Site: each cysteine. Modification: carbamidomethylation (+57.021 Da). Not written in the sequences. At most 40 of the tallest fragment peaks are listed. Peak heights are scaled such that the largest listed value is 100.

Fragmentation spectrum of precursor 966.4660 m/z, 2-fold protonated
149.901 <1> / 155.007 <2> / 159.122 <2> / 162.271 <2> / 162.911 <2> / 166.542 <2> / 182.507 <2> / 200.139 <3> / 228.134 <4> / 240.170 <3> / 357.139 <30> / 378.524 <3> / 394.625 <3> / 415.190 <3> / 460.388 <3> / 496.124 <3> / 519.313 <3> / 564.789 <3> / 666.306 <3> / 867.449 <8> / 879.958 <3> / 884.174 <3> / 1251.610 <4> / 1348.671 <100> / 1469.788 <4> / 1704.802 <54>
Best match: QVPGSDPPSYEFLWGPR (prob. 60%)
Fragment ions: 1251.610 -> y10, 1348.671 -> y11, 1704.802 -> y15, 228.134 -> b2, 200.139 -> a2, 357.139 -> int. PGSD

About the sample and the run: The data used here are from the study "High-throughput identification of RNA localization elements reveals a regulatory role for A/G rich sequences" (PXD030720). Taxonomy: Mus musculus. Conditions of this sample: material: RNA pull-down eluate from differentiated neuronal cell lysate; extract: desthiobiotinylated RNA affinity purification. Proteolytic enzyme: trypsin. MS used: Q Exactive HF. These are deconvoluted peaks, so an ion of higher charge, the precursor included, can appear at its 1+ m/z.